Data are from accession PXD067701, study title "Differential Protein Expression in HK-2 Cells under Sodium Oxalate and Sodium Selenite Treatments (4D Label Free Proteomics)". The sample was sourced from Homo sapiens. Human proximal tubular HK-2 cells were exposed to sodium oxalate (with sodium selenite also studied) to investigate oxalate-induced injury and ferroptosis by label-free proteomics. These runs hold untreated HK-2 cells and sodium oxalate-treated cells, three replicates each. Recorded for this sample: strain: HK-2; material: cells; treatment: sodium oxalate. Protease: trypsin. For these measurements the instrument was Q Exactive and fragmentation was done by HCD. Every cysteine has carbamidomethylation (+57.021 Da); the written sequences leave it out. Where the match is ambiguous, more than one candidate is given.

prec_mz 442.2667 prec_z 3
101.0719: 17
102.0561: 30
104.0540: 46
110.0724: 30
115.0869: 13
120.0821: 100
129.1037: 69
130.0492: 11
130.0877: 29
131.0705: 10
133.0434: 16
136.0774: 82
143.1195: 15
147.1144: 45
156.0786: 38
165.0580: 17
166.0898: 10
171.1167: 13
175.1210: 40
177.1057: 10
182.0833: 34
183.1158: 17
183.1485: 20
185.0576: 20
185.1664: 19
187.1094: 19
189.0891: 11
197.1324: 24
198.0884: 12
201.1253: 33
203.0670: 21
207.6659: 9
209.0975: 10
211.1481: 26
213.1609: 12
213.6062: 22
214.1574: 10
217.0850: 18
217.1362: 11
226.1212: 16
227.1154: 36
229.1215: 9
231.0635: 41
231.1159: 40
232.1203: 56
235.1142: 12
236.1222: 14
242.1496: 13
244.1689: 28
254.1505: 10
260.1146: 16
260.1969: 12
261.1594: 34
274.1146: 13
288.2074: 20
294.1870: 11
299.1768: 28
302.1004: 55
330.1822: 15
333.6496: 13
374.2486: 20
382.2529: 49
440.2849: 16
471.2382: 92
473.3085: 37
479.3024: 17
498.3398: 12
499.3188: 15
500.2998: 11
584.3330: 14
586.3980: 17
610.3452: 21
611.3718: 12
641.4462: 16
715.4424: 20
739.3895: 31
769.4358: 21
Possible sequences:
1) KPGVPMEIVLNK, probability 0.99
Modifications: none
Elemental formula: C60H105N15O16S
Precursor error: +14.9 ppm
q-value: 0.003
Observed mass: 1323.778 Da
Order not shown by the fragments: K1-V4, V9-L10
Ion assignments: 102.0561 imm E, 104.0540 imm M, 129.1037 y(1)-H2O, 130.0877 y(1)-NH3, 147.1144 y(1), 183.1158 b(4)-NH3++, 261.1594 y(2), 382.2529 b(4), 473.3085 y(4), 479.3024 b(5), 586.3980 y(5), 610.3452 b(6), 715.4424 y(6), 739.3895 b(7)